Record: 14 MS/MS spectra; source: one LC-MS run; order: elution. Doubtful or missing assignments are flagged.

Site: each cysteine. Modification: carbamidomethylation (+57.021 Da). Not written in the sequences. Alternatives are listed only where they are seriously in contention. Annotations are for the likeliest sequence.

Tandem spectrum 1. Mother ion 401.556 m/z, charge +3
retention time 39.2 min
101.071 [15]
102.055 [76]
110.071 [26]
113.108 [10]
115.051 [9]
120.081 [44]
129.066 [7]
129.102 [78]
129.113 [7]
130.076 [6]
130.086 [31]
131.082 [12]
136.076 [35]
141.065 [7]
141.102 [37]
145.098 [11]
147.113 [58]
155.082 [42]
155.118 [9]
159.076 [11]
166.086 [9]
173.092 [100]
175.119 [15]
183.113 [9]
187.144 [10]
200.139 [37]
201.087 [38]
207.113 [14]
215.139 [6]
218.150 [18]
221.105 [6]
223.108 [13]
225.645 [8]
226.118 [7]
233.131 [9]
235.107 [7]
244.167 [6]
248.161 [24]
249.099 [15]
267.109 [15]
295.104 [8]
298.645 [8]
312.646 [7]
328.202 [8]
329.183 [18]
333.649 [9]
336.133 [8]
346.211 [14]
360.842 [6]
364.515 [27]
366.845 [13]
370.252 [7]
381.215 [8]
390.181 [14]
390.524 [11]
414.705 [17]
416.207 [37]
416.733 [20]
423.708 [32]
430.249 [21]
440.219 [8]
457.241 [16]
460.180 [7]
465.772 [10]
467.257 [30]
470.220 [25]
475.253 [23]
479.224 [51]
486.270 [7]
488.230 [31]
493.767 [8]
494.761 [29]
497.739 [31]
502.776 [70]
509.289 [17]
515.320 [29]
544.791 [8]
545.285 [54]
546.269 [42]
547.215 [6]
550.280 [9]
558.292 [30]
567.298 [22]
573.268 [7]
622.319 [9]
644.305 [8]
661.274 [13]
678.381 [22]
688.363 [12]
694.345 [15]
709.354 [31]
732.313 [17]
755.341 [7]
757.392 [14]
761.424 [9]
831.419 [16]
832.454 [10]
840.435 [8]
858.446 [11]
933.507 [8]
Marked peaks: 115.05 = b2, 129.10 = y1-18, 129.11 = imm. R, 130.09 = y1-17, 131.08 = y2^2, 147.11 = y1, 430.25 = y7^2, 465.77 = y8^2, 509.29 = y9^2, 558.29 = b7
Best match: GGASATLDRLNK
Match confidence: moderate, 80%
Competing matches: nothing close
Likely co-fragmented peptide: NLEHSFEQAK, charge 3, m/z 401.53; its peaks: 218.15 = y2, 346.21 = y3, 475.25 = y4, 622.32 = y5, 709.35 = y6

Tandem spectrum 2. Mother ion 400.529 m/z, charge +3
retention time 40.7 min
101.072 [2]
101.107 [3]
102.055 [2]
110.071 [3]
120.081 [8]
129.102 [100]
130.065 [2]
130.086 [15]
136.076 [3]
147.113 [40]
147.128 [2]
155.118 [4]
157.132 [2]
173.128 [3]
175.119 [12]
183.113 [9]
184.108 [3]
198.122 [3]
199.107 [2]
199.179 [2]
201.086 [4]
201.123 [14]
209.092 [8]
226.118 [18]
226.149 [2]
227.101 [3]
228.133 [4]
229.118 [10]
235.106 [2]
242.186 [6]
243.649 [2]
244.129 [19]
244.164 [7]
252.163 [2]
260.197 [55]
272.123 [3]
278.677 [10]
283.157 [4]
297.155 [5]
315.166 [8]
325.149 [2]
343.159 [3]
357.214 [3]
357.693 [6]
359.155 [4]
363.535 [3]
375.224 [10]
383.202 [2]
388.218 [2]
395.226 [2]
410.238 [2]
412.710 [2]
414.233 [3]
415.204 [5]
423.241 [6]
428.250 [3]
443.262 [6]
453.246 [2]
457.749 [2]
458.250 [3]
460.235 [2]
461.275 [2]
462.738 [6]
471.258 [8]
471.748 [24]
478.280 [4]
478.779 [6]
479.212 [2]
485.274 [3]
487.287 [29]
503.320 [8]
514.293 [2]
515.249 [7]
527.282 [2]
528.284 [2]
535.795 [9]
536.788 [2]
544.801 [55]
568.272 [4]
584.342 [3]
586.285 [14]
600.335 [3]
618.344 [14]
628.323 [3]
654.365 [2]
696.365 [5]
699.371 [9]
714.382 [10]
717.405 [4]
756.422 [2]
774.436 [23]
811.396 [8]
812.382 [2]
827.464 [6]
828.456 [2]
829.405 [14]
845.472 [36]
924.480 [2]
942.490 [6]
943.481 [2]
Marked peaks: none
Best match: none found

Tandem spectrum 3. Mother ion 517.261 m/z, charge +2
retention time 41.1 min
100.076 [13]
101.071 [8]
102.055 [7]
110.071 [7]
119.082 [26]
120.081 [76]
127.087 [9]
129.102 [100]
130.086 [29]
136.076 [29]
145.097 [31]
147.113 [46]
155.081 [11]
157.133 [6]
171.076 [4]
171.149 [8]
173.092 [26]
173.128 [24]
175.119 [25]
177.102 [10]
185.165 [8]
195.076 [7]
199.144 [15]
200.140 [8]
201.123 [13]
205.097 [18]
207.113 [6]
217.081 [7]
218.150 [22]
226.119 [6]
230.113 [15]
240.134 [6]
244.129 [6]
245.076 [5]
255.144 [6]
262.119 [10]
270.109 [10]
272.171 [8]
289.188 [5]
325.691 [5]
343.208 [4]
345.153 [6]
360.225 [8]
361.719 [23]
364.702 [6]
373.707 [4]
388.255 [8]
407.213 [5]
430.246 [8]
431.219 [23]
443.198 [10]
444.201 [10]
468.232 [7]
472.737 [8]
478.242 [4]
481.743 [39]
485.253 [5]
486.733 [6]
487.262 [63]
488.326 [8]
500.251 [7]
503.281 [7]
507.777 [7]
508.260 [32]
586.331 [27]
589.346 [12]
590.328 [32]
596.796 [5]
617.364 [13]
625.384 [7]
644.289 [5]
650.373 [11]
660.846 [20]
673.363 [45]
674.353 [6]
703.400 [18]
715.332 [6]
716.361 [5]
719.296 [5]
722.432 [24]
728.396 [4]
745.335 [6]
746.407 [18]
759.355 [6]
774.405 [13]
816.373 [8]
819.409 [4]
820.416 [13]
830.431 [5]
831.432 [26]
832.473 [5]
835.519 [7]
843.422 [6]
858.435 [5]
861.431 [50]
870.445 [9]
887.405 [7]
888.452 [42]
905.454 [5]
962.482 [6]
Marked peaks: none
Best match: none found

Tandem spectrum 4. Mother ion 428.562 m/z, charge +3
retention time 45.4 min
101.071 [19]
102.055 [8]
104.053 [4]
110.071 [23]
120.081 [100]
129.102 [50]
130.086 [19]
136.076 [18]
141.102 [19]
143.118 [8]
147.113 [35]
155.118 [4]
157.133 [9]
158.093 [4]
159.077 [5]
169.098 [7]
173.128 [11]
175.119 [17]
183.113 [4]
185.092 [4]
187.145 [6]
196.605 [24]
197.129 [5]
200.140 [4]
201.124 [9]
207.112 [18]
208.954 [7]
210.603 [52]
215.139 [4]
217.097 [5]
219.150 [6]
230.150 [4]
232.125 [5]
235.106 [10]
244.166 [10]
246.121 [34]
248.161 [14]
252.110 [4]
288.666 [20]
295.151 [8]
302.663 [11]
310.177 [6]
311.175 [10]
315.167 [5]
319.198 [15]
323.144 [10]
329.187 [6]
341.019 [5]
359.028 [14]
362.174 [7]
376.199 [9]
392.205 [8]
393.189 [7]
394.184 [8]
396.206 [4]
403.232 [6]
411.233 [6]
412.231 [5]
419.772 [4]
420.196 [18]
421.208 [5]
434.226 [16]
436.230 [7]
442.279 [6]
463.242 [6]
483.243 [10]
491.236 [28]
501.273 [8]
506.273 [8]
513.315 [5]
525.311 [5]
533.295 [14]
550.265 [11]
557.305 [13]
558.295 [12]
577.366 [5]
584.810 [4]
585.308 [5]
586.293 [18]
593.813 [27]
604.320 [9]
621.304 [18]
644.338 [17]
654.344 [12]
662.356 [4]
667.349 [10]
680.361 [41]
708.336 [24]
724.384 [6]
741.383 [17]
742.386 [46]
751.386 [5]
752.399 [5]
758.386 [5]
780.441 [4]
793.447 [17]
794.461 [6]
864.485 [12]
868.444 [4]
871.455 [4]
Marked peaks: none
Best match: no peptide assigned

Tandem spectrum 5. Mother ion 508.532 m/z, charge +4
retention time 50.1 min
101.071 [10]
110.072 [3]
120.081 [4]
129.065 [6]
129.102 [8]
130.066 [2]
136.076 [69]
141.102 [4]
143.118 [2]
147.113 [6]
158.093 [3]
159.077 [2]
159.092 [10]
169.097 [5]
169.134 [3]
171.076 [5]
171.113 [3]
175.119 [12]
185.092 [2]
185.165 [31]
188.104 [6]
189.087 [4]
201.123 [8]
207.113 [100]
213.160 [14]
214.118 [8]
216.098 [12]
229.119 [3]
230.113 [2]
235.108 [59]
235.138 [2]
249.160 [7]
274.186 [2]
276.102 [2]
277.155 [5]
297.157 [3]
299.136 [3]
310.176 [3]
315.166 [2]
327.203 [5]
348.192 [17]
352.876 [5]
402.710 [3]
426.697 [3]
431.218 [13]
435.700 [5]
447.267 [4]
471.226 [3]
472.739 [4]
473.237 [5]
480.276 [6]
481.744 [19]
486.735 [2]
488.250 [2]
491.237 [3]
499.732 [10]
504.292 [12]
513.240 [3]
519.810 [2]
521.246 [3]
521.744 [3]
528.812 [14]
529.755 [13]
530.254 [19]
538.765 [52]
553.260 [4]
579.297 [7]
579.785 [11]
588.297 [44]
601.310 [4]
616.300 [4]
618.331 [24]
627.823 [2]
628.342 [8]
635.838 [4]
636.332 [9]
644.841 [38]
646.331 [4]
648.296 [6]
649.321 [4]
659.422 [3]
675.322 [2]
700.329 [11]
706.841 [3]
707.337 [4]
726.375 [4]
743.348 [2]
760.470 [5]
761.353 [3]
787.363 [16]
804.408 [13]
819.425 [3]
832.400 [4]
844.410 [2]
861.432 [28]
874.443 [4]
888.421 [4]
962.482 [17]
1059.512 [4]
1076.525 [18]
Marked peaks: none
Best match: not identified
Several fragments fit a peptide of similar m/z: AYLVNTGWNGSGKR, charge 3, m/z 508.26; its peaks: 175.12 = y1, 235.11 = b2, 348.19 = b3, 447.27 = y4, 504.29 = y5, 618.33 = y6, 804.41 = y7, 861.43 = y8, 962.48 = y9, 1076.53 = y10

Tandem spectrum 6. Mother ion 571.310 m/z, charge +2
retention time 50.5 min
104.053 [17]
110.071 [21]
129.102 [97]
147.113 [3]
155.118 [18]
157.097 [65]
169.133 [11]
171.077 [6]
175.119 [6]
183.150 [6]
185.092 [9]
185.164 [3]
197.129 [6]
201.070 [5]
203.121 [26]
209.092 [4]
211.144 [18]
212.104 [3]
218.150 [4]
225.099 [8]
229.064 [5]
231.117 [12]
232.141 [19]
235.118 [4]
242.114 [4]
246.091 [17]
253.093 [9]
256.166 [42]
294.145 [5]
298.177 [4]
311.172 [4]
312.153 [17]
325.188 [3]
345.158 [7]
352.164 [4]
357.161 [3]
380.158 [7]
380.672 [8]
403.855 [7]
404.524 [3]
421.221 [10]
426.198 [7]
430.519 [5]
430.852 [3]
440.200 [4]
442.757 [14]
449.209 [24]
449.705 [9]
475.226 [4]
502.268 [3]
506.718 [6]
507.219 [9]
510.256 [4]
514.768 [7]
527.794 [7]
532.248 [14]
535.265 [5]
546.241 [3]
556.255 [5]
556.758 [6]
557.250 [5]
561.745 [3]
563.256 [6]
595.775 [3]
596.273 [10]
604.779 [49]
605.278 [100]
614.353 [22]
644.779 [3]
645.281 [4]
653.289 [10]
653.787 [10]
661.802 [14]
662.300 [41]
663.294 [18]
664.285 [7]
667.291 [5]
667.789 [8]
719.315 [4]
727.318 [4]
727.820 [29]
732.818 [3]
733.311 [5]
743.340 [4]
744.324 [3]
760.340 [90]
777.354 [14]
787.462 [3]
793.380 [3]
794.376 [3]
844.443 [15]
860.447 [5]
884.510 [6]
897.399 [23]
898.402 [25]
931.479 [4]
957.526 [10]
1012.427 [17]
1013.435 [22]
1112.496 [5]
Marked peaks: 129.10 = y1-18, 147.11 = y1, 157.10 = a2, 185.09 = b2, 218.15 = y2, 298.18 = b3, 510.26 = b5-18, 527.79 = y10^2, 614.35 = y6, 844.44 = y8, 957.53 = y9
Best match: SPLTEPGIEAK
Match confidence: weak, 55%
Competing matches: nothing close
Likely co-fragmented peptide: GVVMNPVDHPMGGGEGR, charge 3, m/z 570.27; its peaks: 175.12 = y1, 232.14 = y2, 256.17 = b3, 475.23 = y5, 532.25 = y6, 760.34 = y8, 897.40 = y9, 1012.43 = y10

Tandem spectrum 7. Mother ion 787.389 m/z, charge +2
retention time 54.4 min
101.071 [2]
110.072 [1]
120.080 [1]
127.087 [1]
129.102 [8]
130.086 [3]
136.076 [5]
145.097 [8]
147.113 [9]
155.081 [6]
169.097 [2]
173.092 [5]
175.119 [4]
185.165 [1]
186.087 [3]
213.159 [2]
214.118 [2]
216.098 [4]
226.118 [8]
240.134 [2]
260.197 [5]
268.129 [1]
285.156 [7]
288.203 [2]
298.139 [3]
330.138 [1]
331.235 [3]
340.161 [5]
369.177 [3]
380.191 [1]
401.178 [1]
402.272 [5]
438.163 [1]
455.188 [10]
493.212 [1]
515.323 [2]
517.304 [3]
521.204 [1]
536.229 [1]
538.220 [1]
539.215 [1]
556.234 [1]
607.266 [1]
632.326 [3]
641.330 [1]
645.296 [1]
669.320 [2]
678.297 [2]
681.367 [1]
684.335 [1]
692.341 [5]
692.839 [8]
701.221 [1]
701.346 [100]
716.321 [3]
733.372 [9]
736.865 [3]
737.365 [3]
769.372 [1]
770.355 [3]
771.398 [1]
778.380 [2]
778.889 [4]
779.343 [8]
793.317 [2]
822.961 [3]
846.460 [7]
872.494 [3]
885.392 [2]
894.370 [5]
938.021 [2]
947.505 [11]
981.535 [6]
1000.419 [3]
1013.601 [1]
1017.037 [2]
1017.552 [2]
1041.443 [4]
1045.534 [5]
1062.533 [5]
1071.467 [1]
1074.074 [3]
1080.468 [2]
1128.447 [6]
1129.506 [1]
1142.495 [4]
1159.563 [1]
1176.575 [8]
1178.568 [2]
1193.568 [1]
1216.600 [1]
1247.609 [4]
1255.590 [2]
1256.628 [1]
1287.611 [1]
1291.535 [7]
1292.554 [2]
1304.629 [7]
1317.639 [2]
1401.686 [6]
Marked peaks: 129.10 = y1-18, 130.09 = y1-17, 145.10 = a2, 147.11 = y1, 155.08 = b2-18, 169.10 = internal AP, 173.09 = b2, 186.09 = internal AN, 226.12 = internal APG, 260.20 = y2, 331.24 = y3, 340.16 = internal PGAN, 380.19 = b5-18, 402.27 = y4, 455.19 = internal PGAND, 556.23 = internal PGANDT, 632.33 = y6, 692.34 = y14-18^2, 692.84 = y14-17^2, 701.35 = y14^2, 733.37 = y7, 736.87 = y15^2, 737.37 = y15^2 13C, 778.38 = prec-18^2, 846.46 = y8, 947.51 = y9, 1062.53 = y10, 1176.58 = y11, 1247.61 = y12, 1287.61 = y13-17, 1304.63 = y13, 1401.69 = y14
Best match: TAPGANDTLTDDAALK
Match confidence: very strong, 99%
Competing matches: nothing close
Molecular formula: C65H108N18O27
Theoretical neutral mass: 1572.7631 Da

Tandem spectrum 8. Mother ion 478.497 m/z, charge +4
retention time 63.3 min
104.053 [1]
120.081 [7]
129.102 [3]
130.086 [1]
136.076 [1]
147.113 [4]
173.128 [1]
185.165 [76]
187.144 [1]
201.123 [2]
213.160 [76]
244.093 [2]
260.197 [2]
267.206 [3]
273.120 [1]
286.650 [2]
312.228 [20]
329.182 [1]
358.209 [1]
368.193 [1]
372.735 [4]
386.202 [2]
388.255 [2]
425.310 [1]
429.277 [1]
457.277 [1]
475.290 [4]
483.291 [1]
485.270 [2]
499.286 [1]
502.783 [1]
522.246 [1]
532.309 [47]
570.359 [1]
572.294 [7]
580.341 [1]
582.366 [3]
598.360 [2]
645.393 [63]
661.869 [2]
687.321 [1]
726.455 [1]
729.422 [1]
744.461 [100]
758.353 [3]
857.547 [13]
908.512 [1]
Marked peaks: none
Best match: no confident match
Several fragments fit a peptide of similar m/z: VLVLGSGALK, charge 2, m/z 478.81; its peaks: 147.11 = y1, 213.16 = b2, 260.20 = y2, 312.23 = b3, 388.26 = y4, 425.31 = b4, 475.29 = y5, 532.31 = y6, 645.39 = y7, 744.46 = y8, 857.55 = y9

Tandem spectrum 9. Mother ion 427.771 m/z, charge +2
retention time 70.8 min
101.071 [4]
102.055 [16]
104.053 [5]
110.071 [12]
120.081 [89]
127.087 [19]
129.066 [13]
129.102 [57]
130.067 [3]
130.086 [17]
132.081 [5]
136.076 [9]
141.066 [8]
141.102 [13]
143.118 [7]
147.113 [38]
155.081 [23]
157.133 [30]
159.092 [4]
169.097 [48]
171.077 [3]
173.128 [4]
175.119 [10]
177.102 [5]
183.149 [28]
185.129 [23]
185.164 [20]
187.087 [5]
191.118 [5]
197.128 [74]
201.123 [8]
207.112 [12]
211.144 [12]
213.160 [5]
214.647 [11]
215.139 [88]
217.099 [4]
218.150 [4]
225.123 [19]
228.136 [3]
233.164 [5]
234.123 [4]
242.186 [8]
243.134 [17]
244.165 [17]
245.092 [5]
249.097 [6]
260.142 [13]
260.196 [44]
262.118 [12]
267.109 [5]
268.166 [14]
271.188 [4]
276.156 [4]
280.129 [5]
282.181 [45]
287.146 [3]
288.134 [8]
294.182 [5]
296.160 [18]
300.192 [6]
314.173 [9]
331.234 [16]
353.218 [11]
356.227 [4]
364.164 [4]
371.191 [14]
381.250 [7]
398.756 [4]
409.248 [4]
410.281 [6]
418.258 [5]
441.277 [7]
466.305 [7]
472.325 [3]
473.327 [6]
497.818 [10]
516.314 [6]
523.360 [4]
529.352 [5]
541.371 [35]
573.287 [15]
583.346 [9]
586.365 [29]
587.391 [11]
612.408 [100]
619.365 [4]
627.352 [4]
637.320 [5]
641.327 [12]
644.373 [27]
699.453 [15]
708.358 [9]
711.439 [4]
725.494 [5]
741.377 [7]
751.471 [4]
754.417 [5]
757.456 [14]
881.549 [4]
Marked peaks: 102.06 = a1, 129.10 = y1-18, 130.09 = y1-17, 147.11 = y1, 214.65 = y4^2, 215.14 = a2, 225.12 = b2-18, 242.19 = y2-18, 243.13 = b2, 260.20 = y2, 271.19 = y5^2, 282.18 = internal ALP, 296.16 = b3-18, 314.17 = b3, 331.23 = y3, 353.22 = internal ALPA, 409.25 = b4-18, 541.37 = y5, 612.41 = y6, 725.49 = y7
Best match: ELALPALK
Match confidence: strong, 90%
Competing matches: EIALPALK - very weak, 10%
Molecular formula: C40H71N9O11
Theoretical neutral mass: 853.5273 Da
From protein: L-aspartate dehydrogenase (nadX, A0A6N2SI77)
Location: 83-90
Protein's organism: Bacteroides intestinalis

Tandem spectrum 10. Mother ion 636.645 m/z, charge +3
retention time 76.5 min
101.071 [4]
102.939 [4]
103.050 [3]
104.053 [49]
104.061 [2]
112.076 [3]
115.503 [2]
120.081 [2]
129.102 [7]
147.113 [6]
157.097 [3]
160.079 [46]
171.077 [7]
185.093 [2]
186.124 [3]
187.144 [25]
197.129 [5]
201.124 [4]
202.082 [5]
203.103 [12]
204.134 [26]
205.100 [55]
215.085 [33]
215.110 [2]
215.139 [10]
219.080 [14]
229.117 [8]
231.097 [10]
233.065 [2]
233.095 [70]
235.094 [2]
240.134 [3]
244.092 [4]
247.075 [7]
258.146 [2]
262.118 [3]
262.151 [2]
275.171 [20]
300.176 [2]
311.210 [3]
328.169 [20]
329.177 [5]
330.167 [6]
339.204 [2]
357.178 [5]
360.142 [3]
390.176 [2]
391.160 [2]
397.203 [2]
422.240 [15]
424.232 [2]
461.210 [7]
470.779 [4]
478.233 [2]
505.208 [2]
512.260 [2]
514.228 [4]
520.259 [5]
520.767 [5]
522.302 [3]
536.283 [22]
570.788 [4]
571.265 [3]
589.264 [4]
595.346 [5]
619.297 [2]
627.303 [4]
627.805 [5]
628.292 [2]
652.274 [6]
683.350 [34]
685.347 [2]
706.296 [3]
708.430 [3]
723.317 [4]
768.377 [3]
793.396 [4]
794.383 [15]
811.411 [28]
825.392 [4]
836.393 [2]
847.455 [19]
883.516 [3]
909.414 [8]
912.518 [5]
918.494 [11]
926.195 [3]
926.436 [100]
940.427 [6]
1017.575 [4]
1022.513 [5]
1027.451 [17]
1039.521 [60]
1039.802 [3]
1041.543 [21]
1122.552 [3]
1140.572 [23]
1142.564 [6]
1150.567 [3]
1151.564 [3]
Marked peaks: none
Best match: unknown
Several fragments fit a peptide of similar m/z: MTIDQFNFAGK, charge 2, m/z 636.31; its peaks: 147.11 = y1, 204.13 = y2, 233.10 = b2, 275.17 = y3, 422.24 = y4, 461.21 = b4, 536.28 = y5, 589.26 = b5, 683.35 = y6, 811.41 = y7, 926.44 = y8, 1039.52 = y9, 1140.57 = y10

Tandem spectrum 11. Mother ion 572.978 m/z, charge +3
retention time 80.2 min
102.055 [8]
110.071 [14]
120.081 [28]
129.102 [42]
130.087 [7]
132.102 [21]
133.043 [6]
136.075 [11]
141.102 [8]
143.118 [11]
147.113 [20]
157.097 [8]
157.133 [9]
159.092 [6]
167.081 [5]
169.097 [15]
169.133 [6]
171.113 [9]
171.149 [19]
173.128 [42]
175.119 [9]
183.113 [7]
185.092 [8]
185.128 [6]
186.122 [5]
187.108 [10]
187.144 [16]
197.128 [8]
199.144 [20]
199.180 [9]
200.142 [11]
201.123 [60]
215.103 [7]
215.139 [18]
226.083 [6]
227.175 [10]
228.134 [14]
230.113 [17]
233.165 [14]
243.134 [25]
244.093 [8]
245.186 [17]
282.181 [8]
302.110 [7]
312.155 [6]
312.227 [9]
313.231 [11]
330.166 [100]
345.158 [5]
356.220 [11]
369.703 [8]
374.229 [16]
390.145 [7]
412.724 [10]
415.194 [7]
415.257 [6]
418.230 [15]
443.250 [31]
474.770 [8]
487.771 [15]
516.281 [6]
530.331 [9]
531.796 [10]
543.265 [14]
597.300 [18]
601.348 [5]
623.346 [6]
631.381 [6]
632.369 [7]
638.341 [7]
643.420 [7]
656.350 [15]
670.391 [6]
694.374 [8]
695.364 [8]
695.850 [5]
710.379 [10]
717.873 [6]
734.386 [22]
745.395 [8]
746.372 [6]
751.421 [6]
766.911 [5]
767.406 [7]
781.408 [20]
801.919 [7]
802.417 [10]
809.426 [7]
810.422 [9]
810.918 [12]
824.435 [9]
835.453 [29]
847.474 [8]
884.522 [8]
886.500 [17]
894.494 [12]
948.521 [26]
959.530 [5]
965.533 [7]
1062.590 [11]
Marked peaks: none
Best match: no confident match

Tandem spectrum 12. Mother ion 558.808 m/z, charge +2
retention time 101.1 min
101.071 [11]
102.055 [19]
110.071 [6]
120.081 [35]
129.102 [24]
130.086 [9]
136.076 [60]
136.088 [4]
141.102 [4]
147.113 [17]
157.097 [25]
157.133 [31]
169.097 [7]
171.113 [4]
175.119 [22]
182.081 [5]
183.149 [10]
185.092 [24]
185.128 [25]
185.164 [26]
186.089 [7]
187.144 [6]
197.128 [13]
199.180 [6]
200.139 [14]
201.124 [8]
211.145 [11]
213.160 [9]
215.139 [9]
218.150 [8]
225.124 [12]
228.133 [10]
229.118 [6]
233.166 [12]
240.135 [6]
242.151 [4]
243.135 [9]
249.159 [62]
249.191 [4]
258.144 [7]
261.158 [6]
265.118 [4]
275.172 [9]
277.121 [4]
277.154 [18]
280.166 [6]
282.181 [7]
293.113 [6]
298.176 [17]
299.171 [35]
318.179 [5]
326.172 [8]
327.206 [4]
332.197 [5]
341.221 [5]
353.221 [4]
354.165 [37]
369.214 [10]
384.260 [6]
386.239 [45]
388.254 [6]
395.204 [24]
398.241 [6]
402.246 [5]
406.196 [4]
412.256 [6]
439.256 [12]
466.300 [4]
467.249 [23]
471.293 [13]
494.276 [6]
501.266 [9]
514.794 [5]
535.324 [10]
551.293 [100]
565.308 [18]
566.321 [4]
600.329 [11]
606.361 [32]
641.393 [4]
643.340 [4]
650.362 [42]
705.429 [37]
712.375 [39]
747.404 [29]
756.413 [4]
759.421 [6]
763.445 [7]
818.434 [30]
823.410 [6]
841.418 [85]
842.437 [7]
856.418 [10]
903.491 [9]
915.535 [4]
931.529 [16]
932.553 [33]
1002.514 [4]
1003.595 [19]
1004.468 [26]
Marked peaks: 101.07 = a1, 102.06 = imm. E, 129.10 = y1-18, 130.09 = y1-17, 147.11 = y1, 186.09 = b2, 200.14 = y2-18, 201.12 = y2-17, 218.15 = y2, 258.14 = y3-17, 275.17 = y3, 299.17 = b3, 747.40 = y7, 818.43 = y8, 842.44 = b8, 931.53 = y9
Best match: QGLAKENTGAK
Match confidence: weak, 45%
Competing matches: VAQAMPSTLAK - very weak, 10%
Likely co-fragmented peptide: IANLVAFLQK, charge 2, m/z 558.84; its peaks: 185.13 = b2, 388.25 = y3, 412.26 = b4, 535.32 = y4, 606.36 = y5, 705.43 = y6, 932.55 = y8, 1003.60 = y9

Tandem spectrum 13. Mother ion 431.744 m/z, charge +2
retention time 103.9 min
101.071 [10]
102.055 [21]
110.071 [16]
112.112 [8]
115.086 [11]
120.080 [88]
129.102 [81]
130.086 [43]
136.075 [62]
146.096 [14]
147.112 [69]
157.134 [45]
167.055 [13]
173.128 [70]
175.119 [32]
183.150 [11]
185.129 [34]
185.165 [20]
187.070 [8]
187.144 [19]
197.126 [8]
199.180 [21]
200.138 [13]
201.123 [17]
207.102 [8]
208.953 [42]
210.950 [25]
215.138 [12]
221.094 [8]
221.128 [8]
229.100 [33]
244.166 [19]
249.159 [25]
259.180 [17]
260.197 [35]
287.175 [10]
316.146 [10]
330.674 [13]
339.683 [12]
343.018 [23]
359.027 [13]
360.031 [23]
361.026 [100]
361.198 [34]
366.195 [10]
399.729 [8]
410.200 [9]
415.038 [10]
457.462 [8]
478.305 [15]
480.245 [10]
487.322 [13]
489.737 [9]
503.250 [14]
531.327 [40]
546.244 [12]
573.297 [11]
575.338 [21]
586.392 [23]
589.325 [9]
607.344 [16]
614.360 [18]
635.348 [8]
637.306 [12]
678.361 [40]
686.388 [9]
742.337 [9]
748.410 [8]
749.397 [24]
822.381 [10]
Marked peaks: 129.10 = y1-18, 130.09 = y1-17, 147.11 = y1, 157.13 = a2, 185.13 = b2, 260.20 = y2, 330.67 = y5-18^2, 339.68 = y5^2, 366.20 = y6-18^2, 531.33 = y4, 614.36 = y5-64, 678.36 = y5, 749.40 = y6
Best match: LAM(ox)RDLK
Match confidence: moderate, 80%
Competing matches: nothing close

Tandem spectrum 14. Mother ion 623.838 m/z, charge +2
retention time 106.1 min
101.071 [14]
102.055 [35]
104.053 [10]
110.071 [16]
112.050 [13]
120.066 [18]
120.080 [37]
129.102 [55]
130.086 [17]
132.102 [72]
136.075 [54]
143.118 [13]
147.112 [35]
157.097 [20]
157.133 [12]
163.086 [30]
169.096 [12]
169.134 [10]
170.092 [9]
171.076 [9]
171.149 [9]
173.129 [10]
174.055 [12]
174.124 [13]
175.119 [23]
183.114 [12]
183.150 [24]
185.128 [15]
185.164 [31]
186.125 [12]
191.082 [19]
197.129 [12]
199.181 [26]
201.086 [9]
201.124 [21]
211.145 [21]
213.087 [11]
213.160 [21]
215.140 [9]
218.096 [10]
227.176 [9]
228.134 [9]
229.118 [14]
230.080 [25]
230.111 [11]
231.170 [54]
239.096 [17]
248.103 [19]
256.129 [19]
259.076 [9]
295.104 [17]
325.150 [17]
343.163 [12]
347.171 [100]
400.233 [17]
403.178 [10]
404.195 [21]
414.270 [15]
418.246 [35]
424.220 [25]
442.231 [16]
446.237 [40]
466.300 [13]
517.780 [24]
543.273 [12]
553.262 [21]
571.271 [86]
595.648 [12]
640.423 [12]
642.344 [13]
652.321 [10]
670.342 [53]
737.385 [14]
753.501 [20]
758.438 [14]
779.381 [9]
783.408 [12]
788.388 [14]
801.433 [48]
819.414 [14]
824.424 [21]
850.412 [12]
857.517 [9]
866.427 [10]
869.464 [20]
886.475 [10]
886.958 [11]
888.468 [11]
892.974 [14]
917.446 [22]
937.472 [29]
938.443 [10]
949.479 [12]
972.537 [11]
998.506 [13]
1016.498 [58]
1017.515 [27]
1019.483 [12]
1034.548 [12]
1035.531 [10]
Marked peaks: none
Best match: unassigned

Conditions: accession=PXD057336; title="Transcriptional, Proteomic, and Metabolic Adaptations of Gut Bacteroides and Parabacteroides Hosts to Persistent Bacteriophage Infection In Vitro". The digestion used trypsin. Tandem mass spectra were obtained on Orbitrap Exploris 480 by means of HCD fragmentation.